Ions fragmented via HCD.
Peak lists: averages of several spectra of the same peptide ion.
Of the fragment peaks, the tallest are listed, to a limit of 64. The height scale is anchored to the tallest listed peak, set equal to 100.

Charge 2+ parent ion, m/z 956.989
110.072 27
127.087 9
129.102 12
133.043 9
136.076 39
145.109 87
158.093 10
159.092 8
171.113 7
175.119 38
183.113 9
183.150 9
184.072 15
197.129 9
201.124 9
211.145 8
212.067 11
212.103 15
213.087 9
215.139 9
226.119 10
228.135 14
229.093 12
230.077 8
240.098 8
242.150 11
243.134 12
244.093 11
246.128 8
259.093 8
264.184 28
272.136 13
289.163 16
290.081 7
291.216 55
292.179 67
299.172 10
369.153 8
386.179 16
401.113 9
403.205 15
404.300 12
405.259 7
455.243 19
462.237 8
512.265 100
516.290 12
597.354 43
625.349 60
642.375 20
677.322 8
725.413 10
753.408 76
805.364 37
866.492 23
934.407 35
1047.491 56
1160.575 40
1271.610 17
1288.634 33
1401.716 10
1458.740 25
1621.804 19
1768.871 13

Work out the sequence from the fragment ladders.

The precursor has m/z 956.989 and charge 2+, which gives a neutral mass of 1911.963 Da.

Reading from the C-terminal end, the y series starts at water plus a proton (19.018):
y1 175.119: +156.101 = R
y2 289.163: +114.044 = N
y3 403.205: +114.042 = N
y4 516.290: +113.085 = L/I
y6 805.364: +289.074 = a gap that fits C + W (order open)
y7 934.407: +129.043 = E
y8 1047.491: +113.084 = L/I
y9 1160.575: +113.084 = L/I
y10 1288.634: +128.059 = Q
y11 1401.716: +113.082 = L/I
y12 1458.740: +57.024 = G
y13 1621.804: +163.064 = Y
MH+ - last y ion: 291.17 = F with the terminal +144.10

With a proton (1.007) as the starting point, the b ladder from the N-terminus reads:
b1 292.179: +291.172 = F with the terminal +144.10
b2 455.243: +163.064 = Y
b3 512.265: +57.022 = G
b4 625.349: +113.084 = L/I
b5 753.408: +128.059 = Q
b6 866.492: +113.084 = L/I

Combined: (itraq4)-FYGLQLLE[289.074]LNNR. These steps give only the mass of each gap. Mass does not tell L from I, so L stands for either.

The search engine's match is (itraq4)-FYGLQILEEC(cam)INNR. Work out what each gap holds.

EC(cam) weighs 289.073, for the gap of 289.074.
Its calculated mass is 1911.963 Da, and the precursor gives 1911.963.

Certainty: almost certain, 99%
Fragment annotation: 133.043 [Imm-C(cam)]; 136.076 [Imm-Y]; 145.109 [whole tag]; 158.093 [y1-NH3]; 171.113 [int. GL]; 175.119 [y1]; 215.139 [int. LE-CO]; 228.135 [int. IN]; 229.093 [int. NN]; 242.150 [int. LQ]; 243.134 [int. LE]; 259.093 [int. EE]; 264.184 [a1]; 272.136 [y2-NH3]; 289.163 [y2]; 290.081 [int. EC(cam)]; 292.179 [b1]; 299.172 [int. GLQ]; 386.179 [y3-NH3]; 403.205 [y3]; 455.243 [b2]; 462.237 [int. YGLQ]; 512.265 [b3]; 516.290 [y4]; 597.354 [a4]; 625.349 [b4]; 725.413 [a5]; 753.408 [b5]; 805.364 [y6]; 866.492 [b6]; 934.407 [y7]; 1047.491 [y8]; 1160.575 [y9]; 1271.610 [y10-NH3]; 1288.634 [y10]; 1401.716 [y11]; 1458.740 [y12]; 1621.804 [y13]